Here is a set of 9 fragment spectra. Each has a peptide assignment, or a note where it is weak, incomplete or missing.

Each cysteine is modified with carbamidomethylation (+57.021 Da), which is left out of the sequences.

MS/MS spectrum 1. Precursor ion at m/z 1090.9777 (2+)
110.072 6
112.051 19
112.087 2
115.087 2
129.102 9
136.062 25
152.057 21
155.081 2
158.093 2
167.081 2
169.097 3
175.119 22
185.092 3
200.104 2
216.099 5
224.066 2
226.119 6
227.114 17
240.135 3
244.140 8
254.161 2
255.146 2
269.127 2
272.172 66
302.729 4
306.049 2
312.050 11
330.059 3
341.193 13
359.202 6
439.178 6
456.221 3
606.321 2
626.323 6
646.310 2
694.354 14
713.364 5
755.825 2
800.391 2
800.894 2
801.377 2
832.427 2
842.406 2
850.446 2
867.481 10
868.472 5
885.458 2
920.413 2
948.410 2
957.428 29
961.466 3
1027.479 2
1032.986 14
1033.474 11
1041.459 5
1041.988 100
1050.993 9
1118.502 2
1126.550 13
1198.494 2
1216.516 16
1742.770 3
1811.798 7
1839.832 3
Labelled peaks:
- 112.09: Imm-R-NH3
- 158.09: y1-NH3+
- 169.10: internal PA
- 175.12: y1+
- 227.11: b2-NH3+
- 240.14: internal PAA
- 244.14: b2+
- 254.16: y2-H2O+
- 255.15: y2-NH3+
- 272.17: y2+
- 341.19: b3+
- 439.18: y3+
- 456.22: y4-H3PO4+
- 626.32: y6-H3PO4+
- 713.36: b7+
- 842.41: b8+
- 867.48: y8-H3PO4+
- 868.47: y8-H3PO4+ iso1
- 920.41: y18-H3PO4++
- 948.41: y8-NH3+
- 957.43: b9+
- 1041.99: precursor-H3PO4++
- 1126.55: y11-H3PO4+
- 1198.49: b12-H2O+
- 1216.52: b12+
- 1742.77: b17+
- 1811.80: b18-H3PO4+
- 1839.83: y18-H3PO4+
Likeliest peptide: SRPAATEEDGSDQIGLDS[+79.9663]PR
Estimated confidence: 99%
Elemental formula: C84H138N27O39P; Measured neutral mass: 2179.941 Da; Order not fixed by the main ion series: S1-R2, A4-E7, G10-D12, Q13-D17

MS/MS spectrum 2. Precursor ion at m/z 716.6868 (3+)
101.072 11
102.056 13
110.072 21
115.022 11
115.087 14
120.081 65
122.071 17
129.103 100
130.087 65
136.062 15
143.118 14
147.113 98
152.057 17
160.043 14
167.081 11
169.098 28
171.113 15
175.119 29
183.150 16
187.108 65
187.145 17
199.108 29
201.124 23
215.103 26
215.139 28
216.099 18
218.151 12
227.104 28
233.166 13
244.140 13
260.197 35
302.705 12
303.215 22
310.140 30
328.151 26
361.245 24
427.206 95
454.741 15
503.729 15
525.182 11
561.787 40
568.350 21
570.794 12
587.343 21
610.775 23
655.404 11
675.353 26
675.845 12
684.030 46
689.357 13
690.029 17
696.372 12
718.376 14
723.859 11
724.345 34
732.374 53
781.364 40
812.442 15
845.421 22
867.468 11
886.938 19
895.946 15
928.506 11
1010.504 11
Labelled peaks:
- 102.06: Imm-E
- 129.10: y1-H2O+
- 130.09: y1-NH3+
- 147.11: y1+
- 187.11: internal DV-CO
- 187.15: internal TL-CO
- 199.11: internal PE-CO
- 215.10: internal DV
- 215.14: internal TL
- 227.10: internal PE
- 244.14: b2+
- 260.20: y2+
- 310.14: internal PET-H2O
- 328.15: internal PET
- 361.25: y3+
- 427.21: b4-H3PO4+
- 454.74: b8-H3PO4++
- 503.73: b8++
- 525.18: b4+
- 561.79: b10-H3PO4++
- 587.34: y5+
- 610.78: b10++
- 675.35: b12-H3PO4++
- 675.85: b12-H3PO4++ iso1
- 684.03: precursor-H3PO4+++
- 696.37: internal PLRDVD
- 724.35: b12++
- 732.37: b13-H3PO4++
- 781.36: b13++
- 812.44: y14++
- 845.42: b15-H3PO4++
- 886.94: y15-H2O++
- 895.95: y15++
- 928.51: y8+
Likeliest peptide: SRNS[+79.9663]PLRDVDLNNPETLK
Estimated confidence: 85%
Runners-up: S[+79.9663]RNSPLRDVDLNNPETLK - 10%
The doubt is over which residue is modified.
Elemental formula: C86H147N28O34P; Measured neutral mass: 2147.039 Da; Order not fixed by the main ion series: S1-R2, P5-D8, V9-D10, L11-N12, P14-E15

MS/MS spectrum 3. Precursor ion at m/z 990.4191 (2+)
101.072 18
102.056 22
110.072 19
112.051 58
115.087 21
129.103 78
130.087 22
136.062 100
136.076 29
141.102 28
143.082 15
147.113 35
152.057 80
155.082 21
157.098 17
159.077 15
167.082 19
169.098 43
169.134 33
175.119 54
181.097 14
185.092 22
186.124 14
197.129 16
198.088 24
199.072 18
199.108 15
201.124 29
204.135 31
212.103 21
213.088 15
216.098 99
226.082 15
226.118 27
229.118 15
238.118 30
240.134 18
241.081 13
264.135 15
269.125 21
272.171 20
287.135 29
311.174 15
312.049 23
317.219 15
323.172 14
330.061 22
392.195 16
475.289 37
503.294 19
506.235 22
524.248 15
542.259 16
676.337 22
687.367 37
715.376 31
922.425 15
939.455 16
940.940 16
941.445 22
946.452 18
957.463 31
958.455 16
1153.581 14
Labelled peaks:
- 129.10: y1-H2O+
- 130.09: y1-NH3+
- 147.11: y1+
- 186.12: y2-H2O+
- 198.09: b2-H2O+
- 199.07: b2-NH3+
- 204.14: y2+
- 216.10: b2+
- 269.13: b3-H2O+
- 287.14: b3+
- 317.22: y3+
- 475.29: y5+
- 542.26: b6-H3PO4+
- 687.37: y7+
- 957.46: y10-H3PO4+
- 958.46: y10-H3PO4+ iso1
Likeliest peptide: NTASS[+79.9663]VATLS[+79.9663]SNPDGTLGK
Estimated confidence: 35%
Runners-up: NTASS[+79.9663]VATLSS[+79.9663]NPDGTLGK - 15%; NTAS[+79.9663]SVATLS[+79.9663]SNPDGTLGK - 15%; NTASSVAT[+79.9663]LS[+79.9663]SNPDGTLGK - 10%; something else - 25%
The doubt is over which residue is modified.
Measured neutral mass: 1978.824 Da

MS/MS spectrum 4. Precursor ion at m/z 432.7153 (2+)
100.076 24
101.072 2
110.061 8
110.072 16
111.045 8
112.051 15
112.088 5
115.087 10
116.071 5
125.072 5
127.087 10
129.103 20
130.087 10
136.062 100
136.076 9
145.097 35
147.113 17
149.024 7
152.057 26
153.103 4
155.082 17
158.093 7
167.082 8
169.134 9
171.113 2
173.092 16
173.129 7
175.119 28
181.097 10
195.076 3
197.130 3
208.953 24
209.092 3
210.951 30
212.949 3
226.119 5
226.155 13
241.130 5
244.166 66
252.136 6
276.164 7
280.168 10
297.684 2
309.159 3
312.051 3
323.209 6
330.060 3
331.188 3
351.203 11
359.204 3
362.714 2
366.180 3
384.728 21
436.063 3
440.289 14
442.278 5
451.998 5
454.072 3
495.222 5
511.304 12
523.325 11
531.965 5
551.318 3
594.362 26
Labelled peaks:
- 129.10: y1-H2O+
- 130.09: y1-NH3+
- 145.10: a2+
- 147.11: y1+
- 155.08: b2-H2O+
- 173.09: b2+
- 226.12: b3-H2O+
- 226.16: y2-H2O+
- 244.17: y2+
- 297.68: y6-H3PO4++
- 440.29: y4+
- 523.33: y5-H3PO4+
- 594.36: y6-H3PO4+
Likeliest peptide: ATAT[+79.9663]PVPK
Estimated confidence: 99%
Elemental formula: C35H62N9O14P; Measured neutral mass: 863.416 Da; Order not fixed by the main ion series: A1-T2, A3-T4, P5-V6

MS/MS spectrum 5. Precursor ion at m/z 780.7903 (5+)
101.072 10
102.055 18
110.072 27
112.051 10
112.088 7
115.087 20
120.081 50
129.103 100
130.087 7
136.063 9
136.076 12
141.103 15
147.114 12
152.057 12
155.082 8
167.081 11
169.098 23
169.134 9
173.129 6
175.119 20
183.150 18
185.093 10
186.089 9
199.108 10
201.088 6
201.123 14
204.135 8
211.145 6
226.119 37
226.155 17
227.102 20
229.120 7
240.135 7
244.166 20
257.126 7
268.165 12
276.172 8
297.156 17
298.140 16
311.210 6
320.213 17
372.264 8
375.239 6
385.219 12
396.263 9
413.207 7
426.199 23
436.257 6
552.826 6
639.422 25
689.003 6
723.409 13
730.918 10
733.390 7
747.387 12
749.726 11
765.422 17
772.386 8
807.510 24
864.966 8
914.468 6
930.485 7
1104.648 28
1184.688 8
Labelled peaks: -
Likeliest peptide: unassigned
Measured neutral mass: 3898.915 Da

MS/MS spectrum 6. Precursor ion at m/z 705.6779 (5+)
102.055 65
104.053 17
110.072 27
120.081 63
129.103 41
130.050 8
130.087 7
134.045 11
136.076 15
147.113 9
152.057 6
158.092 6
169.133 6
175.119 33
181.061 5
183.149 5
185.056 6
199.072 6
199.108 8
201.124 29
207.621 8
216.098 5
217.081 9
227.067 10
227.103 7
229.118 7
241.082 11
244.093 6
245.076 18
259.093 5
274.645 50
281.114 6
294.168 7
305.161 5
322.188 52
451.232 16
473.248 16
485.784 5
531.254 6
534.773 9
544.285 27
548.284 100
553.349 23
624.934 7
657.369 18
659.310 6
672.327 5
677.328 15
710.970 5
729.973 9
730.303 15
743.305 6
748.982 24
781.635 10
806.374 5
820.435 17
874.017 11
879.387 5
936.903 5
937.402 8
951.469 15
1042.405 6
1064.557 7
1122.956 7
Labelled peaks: -
Likeliest peptide: unknown
Measured neutral mass: 3523.353 Da

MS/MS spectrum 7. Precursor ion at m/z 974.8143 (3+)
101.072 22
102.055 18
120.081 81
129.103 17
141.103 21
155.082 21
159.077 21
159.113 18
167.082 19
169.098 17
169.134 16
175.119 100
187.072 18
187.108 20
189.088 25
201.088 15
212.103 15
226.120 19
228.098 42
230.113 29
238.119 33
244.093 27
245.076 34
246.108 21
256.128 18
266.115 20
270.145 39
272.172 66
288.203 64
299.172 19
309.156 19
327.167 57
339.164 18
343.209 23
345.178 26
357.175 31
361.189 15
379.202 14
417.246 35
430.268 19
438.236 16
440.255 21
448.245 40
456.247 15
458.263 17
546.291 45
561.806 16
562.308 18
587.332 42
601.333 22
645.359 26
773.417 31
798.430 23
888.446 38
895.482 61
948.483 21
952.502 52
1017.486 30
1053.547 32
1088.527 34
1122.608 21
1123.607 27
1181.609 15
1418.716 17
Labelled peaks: -
Likeliest peptide: not identified
Measured neutral mass: 2921.421 Da

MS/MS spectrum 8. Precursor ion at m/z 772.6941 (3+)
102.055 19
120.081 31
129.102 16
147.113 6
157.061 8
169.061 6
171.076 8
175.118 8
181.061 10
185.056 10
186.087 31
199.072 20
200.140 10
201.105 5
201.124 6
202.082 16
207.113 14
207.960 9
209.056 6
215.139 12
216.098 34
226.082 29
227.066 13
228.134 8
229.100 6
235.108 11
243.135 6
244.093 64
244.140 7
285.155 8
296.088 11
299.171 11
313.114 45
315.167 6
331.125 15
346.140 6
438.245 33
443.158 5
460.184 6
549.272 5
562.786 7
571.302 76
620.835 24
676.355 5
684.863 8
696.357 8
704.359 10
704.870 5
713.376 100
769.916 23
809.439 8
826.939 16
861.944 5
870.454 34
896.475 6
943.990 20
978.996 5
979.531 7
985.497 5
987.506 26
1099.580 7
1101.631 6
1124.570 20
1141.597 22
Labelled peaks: -
Likeliest peptide: no peptide assigned
Measured neutral mass: 2315.060 Da

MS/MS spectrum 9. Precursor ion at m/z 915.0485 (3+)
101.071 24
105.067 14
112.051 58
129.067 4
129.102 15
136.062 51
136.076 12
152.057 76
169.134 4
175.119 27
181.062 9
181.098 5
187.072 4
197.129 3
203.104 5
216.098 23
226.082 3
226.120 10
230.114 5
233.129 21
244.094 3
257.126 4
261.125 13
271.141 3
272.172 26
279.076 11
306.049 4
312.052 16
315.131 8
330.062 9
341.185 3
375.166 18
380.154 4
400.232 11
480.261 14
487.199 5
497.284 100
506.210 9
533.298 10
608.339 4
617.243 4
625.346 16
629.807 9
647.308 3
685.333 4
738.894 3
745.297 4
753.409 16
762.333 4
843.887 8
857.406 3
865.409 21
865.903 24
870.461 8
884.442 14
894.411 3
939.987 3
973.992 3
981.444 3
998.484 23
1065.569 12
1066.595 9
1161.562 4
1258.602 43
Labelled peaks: -
Likeliest peptide: none found
Measured neutral mass: 2742.124 Da

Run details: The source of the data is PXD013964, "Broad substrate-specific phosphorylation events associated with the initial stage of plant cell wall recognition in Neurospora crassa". organism=Neurospora crassa. For these measurements the instrument was Q Exactive.